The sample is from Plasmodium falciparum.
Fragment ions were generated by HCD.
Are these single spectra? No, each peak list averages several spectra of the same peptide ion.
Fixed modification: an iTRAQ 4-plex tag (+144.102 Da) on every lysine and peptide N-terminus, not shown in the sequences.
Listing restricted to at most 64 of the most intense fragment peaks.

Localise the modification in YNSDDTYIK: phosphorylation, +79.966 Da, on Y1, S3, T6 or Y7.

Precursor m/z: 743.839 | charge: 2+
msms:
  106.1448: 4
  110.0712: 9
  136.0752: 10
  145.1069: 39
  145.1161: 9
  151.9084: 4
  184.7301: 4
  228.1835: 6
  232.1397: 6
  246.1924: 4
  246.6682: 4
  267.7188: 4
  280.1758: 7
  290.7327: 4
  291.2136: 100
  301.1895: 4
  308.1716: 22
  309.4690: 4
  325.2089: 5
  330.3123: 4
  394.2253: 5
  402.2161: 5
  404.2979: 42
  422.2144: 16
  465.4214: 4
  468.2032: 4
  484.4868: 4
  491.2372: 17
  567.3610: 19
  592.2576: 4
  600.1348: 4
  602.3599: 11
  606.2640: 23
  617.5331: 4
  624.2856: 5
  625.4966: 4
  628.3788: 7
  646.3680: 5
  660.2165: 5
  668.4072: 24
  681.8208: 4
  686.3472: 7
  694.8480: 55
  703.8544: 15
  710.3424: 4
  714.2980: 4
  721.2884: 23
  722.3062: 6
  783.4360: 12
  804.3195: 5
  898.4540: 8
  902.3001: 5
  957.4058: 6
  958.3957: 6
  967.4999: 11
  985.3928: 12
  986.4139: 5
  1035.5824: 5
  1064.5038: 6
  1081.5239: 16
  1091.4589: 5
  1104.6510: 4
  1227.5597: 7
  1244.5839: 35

Supporting ion data: b1 at 308.1716 and b2 at 422.2144. Fit: S3, not Y1. Fits S3, not T6: y4 at 668.4072, y5 at 783.4360 and y6 at 898.4540. The assignment to S3 agrees with y3 at 567.3610, y4 at 668.4072 and y5 at 783.4360, while the assignment to Y7 does not. The location is S3: YNS[Phospho]DDTYIK.

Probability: 0.99
Peaks accounted for:
m/z 291.2136: y1
m/z 404.2979: y2
m/z 567.3610: y3
m/z 668.4072: y4
m/z 783.4360: y5
m/z 898.4540: y6
m/z 308.1716: b1
m/z 422.2144: b2
m/z 1081.5239: y8-H3PO4
m/z 491.2372: b3-H3PO4
m/z 606.2640: b4-H3PO4
m/z 721.2884: b5-H3PO4
m/z 902.3001: b6-H2O
m/z 985.3928: b7-H3PO4
m/z 280.1758: a1
m/z 694.8480: precursor-H3PO4++
m/z 136.0752: immonium Y
m/z 145.1069: cleaved tag